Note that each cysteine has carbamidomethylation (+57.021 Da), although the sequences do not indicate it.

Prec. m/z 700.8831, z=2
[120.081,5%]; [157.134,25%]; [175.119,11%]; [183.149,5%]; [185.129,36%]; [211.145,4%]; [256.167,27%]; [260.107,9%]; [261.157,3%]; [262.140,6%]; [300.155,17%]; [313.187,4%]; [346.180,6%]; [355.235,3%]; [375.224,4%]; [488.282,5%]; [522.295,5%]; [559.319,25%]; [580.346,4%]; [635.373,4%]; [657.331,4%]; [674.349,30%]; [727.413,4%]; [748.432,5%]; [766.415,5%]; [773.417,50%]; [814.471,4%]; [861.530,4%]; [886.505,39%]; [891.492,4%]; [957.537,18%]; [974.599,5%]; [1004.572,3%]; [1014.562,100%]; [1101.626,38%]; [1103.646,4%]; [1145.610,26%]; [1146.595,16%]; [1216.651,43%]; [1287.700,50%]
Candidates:
* ALAMGALVDAALER - 99%
Calculated monoisotopic mass: 1399.7493 Da
Mass error: +1.6 ppm
Matched intensity: 69%
Bond coverage: 10 of 13
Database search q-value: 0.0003
From protein: Signal transducing adapter molecule 1 (LOC113493098, A0A7E5VEJ8)
Residues: 326-339
Measured neutral mass: 1399.752 Da
Fragment ions: y1 at 175.119, y4 at 488.282, y5 at 559.319, y6 at 674.349, y7 at 773.417, y8 at 886.505, y9 at 957.537, y10 at 1014.562, y11 at 1145.610, y12 at 1216.651, b2 at 185.129, b3 at 256.167, b8 at 727.413, y6-NH3 at 657.331, a2 at 157.134, int(AMG) at 260.107

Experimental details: The study's record names Spodoptera frugiperda and Trichoplusia ni. Experimental condition: strain: High Five; material: cells; extract: tryptic peptides, high pH reversed-phase prefractionated; method: MaxQuant Andromeda peak list, HCD FTMS. The sample was digested using trypsin. Note that fragments of known charge are reported as if singly charged.